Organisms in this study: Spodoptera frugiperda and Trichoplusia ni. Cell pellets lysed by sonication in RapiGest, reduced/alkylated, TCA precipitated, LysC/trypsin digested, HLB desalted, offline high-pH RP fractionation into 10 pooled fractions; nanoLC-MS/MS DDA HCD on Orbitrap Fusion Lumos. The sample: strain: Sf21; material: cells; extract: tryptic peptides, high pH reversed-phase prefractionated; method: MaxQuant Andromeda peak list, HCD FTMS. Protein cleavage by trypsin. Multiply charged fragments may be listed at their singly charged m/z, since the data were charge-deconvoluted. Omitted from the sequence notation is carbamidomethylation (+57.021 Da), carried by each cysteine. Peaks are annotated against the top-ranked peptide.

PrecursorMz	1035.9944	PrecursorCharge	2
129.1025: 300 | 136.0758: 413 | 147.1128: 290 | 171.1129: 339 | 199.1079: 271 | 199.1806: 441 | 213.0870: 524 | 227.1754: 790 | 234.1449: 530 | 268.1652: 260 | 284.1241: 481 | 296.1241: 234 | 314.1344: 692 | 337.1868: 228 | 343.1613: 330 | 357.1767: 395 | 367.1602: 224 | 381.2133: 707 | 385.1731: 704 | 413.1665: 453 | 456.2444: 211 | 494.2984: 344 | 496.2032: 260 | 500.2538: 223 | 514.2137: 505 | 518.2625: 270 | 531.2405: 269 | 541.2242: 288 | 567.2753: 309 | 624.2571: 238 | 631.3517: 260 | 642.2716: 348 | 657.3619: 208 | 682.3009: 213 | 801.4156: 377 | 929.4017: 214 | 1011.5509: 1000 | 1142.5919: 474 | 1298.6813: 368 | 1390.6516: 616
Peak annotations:
y1 147.1128
y2 234.1449
y3 381.2133
y4 494.2984
y5 657.3619
y7 801.4156
y9 1011.5509
y10 1142.5919
y12 1298.6813
b2 199.1079
b3 314.1344
b4 385.1731
b5 514.2137
b6 642.2716
b9 929.4017
y1-H2O 129.1025
b3-H2O 296.1241
b4-H2O 367.1602
b5-H2O 496.2032
b6-H2O 624.2571
a2 171.1129
a4 357.1767
internal PD 213.0870
internal PLG 268.1652
internal PDA 284.1241
internal PDAE 413.1665
internal PLGSY 518.2625
internal PDAEQ 541.2242
Imm-Y 136.0758
Interpretation: TPDAEQMGVMPLGSYIFSK
Match confidence: 0.99
Also possible: none found
Modifications: none
Precursor mass error: -2.9 ppm
Share of listed intensity explained: 75%
Species: Spodoptera frugiperda
Measured neutral mass: 2069.974 Da